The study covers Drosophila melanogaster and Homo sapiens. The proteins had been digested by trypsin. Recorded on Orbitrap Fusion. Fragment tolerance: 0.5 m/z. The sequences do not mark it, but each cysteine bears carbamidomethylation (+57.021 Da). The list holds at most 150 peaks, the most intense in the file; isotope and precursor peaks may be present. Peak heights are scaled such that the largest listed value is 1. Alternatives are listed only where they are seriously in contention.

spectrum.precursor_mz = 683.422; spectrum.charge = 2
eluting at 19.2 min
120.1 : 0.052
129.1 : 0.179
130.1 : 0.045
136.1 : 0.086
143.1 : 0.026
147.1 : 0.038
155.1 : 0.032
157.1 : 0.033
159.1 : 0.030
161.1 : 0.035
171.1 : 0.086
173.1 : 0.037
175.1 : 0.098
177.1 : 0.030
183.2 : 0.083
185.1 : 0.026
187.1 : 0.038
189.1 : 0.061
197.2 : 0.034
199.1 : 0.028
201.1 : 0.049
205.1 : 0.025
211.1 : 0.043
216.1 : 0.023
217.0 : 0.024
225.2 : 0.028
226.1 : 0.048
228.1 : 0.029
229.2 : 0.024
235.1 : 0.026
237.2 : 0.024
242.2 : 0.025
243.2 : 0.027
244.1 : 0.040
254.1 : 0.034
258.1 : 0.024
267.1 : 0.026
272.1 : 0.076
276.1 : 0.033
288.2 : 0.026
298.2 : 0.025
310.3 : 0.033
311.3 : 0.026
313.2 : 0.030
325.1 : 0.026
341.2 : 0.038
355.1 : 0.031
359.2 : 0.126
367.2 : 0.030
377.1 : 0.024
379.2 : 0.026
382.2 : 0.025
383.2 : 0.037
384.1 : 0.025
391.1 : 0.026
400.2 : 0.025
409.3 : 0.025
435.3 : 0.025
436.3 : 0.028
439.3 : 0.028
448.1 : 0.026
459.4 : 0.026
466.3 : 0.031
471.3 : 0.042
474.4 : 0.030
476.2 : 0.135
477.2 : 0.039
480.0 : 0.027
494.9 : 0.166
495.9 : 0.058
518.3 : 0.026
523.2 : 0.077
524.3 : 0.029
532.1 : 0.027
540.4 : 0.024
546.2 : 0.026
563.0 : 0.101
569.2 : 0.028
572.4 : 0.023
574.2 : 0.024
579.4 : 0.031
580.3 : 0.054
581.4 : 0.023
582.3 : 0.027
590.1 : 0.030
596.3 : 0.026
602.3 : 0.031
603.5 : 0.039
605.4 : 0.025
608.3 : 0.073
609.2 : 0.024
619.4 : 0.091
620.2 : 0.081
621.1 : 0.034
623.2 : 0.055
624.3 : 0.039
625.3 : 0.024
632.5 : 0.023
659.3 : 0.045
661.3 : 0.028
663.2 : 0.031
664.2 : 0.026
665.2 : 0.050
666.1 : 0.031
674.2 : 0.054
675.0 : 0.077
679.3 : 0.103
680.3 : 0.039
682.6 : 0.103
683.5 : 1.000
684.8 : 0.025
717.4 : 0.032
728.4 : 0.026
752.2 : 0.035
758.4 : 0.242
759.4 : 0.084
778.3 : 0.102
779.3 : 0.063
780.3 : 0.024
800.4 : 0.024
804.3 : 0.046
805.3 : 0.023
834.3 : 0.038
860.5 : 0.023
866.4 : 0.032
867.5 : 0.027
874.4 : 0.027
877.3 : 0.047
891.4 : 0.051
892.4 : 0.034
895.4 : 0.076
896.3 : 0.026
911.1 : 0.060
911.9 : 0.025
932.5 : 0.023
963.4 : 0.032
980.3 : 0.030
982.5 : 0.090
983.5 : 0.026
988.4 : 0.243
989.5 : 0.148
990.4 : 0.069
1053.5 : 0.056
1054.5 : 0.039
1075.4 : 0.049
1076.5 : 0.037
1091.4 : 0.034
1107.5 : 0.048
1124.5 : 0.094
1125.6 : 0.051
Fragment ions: 175.1 (y1), 288.2 (y2), 661.3 (y5), 758.4 (y6), 895.4 (y7), 982.5 (y8), 1053.5 (y9), 1124.5 (y10), 563.0 (y10(2+)), 619.4 (y11(2+)), 242.2 (b2), 313.2 (b3), 384.1 (b4), 471.3 (b5), 608.3 (b6), 157.1 (y1-H2O), 225.2 (b2-NH3), 367.2 (b4-NH3), 800.4 (b8-H2O), 609.2 (b6 M+1), 759.4 (y6 M+1), 896.3 (y7 M+1), 983.5 (y8 M+1), 1054.5 (y9 M+1), 1125.6 (y10 M+1)
Proposed sequence: KLAASHPLLFLR - near certain
Intensity explained: 18%
Bonds covered: 9 of 11
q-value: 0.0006
Protein's organism: Drosophila melanogaster
Observed mass: 1364.829 Da
Residues the ladder does not order: L8-F10